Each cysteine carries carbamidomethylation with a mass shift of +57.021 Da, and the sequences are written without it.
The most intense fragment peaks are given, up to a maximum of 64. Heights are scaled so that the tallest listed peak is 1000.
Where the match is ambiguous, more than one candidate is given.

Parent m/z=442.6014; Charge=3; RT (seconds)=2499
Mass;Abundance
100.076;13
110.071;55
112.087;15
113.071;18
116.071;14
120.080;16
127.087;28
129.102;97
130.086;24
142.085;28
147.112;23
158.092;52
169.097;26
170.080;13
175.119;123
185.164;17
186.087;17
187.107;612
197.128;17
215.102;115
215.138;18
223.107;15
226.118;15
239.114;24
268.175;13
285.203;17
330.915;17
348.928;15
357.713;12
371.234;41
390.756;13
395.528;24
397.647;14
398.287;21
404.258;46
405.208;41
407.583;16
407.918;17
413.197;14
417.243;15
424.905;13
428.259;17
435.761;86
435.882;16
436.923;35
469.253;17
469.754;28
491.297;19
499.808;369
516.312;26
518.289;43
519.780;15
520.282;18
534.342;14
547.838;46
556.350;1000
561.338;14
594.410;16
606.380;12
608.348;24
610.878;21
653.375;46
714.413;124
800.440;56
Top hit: DVLKRPVITER, probability 99%
Elemental formula: C58H104N18O17 | Calculated mass: 1324.7827 Da | Error: -0.2 ppm | Bonds covered: 8 of 10 | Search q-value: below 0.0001 | Protein match: Large ribosomal subunit protein uL23 (rplW, A0ABM5M3R8) | Taxon: Bacillus atrophaeus | Measured neutral mass: 1324.782 Da
Fragment annotation: 112.09 is R-NH3 immonium; 158.09 is y1-NH3+; 175.12 is y1+; 187.11 is a2+; 197.13 is PV internal; 215.10 is b2+; 215.14 is IT internal; 285.20 is KR internal; 357.71 is y6++; 371.23 is y9+++; 398.29 is LKR internal; 404.26 is y10+++; 405.21 is y3+; 435.76 is y7++; 436.92 is prec-NH3+++; 491.30 is y8-NH3++; 499.81 is y8++; 518.29 is y4+; 547.84 is y9-NH3++; 556.35 is y9++; 714.41 is y6+

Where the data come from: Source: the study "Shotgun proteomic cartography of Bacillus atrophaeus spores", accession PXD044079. The material is from Bacillus atrophaeus ATCC 9372. Experimental condition: strain: ATCC 9372; material: spores; extract: SDS-PAGE single band, trypsin digest. Digestion of the proteins employed trypsin. The measurements were made on Q Exactive HF.